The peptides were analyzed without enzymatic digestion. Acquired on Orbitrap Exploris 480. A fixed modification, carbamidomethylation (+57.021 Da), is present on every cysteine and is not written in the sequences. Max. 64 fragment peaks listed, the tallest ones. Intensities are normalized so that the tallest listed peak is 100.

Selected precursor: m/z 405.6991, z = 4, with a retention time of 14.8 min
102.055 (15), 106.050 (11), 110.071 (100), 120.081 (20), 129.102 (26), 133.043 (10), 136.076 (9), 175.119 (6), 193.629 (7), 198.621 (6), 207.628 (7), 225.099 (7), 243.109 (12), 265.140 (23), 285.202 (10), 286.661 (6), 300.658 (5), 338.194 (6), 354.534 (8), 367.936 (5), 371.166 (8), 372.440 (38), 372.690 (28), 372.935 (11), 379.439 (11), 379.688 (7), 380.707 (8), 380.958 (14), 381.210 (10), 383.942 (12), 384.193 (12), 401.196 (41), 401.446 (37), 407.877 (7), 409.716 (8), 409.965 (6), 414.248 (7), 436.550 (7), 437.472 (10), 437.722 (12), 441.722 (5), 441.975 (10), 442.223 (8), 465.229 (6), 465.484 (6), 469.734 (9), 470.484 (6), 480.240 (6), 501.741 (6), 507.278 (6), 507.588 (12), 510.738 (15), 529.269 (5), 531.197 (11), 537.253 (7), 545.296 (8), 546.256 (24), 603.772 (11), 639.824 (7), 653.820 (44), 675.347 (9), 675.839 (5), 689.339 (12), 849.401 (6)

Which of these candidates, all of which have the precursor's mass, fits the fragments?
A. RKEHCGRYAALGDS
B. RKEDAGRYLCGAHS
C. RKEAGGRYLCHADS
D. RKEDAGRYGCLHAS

Option B, RKEDAGRYLCGAHS. Per candidate, the matched b and y ions number 5 for A, 16 for B, 5 for C and 11 for D.

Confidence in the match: 0.99
Peak identities: immonium H (110.071), b11^2 (653.820), p-H2O^4 (401.196), p-NH3^4 (401.446), y10^2 (546.256), b4^2 (265.140), y9^2 (510.738), immonium E (102.055), b12^2 (689.339), y2 (243.109), y11^2 (603.772), y1 (106.050), y5 (531.197), immonium C(cam) (133.043), b2 (285.202), immonium Y (136.076), b9^2 (545.296), y4 (371.166), y10-H2O^2 (537.253), y2-H2O (225.099), b3^2 (207.628), b3 (414.248), b8-NH3^2 (480.240), y9-H2O^2 (501.741), b3-H2O^2 (198.621), b4 (529.269), b5^2 (300.658)